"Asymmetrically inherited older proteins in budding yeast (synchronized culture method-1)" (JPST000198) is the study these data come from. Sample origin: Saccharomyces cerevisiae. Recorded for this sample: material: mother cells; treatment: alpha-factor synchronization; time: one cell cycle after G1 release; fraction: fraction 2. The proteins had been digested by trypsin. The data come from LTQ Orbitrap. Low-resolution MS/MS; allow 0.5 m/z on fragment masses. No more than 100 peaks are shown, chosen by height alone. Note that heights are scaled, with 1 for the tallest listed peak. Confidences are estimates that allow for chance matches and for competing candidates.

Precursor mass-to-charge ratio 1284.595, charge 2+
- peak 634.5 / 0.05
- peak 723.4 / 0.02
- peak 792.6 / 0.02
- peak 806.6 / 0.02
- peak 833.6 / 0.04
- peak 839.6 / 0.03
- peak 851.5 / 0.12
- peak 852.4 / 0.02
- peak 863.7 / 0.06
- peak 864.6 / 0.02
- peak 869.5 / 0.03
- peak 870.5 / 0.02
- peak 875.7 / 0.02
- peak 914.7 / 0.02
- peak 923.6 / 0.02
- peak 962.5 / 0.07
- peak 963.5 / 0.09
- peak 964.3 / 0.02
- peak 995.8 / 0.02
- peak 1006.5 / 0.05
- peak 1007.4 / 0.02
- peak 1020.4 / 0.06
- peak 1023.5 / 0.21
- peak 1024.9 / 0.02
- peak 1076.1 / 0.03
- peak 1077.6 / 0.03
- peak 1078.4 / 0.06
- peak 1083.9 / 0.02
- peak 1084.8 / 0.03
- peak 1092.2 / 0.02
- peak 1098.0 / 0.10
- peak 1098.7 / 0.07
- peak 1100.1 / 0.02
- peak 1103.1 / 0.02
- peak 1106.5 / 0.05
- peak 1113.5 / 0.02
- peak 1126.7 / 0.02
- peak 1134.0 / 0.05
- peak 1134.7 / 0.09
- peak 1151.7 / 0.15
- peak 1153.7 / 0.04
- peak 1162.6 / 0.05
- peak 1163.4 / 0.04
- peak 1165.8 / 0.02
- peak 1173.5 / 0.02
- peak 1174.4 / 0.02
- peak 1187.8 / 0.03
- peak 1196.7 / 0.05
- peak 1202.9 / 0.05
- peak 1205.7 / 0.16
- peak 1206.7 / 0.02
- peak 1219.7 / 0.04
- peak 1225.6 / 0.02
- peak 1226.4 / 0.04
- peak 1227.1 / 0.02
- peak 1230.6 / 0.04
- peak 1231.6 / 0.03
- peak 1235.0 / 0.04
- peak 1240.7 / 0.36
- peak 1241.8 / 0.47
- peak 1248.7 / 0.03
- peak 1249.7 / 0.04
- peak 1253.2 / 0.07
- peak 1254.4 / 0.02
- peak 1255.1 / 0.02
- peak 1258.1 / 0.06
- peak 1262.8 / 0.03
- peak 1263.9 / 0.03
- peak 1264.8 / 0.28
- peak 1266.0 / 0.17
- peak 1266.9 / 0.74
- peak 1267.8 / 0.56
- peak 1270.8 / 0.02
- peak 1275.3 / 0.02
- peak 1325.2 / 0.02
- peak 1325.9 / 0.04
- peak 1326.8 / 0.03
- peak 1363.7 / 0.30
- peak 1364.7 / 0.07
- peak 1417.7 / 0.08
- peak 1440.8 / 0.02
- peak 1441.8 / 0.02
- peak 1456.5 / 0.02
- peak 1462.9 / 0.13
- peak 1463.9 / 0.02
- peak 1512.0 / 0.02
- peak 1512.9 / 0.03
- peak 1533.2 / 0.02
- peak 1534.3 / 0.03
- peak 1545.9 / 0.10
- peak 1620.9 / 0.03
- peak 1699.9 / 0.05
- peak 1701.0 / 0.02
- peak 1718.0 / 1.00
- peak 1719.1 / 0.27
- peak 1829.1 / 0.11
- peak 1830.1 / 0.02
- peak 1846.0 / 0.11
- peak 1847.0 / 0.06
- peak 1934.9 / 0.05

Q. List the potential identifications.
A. IMEWYQPSAVVLQC(+57.02)GGDSLSGDR
Probability correct: 99%

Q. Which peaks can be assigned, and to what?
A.
634.5 → y(6)
863.7 → y(9)
1023.5 → y(10)
1151.7 → y(11)
1264.8 → y(12)
1363.7 → y(13)
1462.9 → y(14)
1620.9 → y(16)
1718.0 → y(17)
1846.0 → y(18)
923.6 → y(18)^2
1098.0 → y(20)^2
1162.6 → y(21)^2
723.4 → b(5)
851.5 → b(6)
1106.5 → b(9)
1205.7 → b(10)
1417.7 → b(12)
1545.9 → b(13)
1934.9 → b(17)
1006.5 → y(10)-NH3
1134.7 → y(11)-NH3
1699.9 → y(17)-H2O
1829.1 → y(18)-NH3
833.6 → b(6)-H2O
1187.8 → b(10)-H2O
852.4 → b(6) isotope
864.6 → y(9) isotope
1007.4 → y(10)-NH3 isotope
1206.7 → b(10) isotope
1364.7 → y(13) isotope
1463.9 → y(14) isotope
1719.1 → y(17) isotope
1830.1 → y(18)-NH3 isotope
1847.0 → y(18) isotope

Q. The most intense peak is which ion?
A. That's y(17) at m/z 1718.0, in other words the last 17 residues (PSAVVLQCGGDSLSGDR), charge 1+.

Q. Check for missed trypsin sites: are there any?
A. No missed cleavages.

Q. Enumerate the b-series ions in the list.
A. b5, b6, b9, b10, b12, b13 and b17.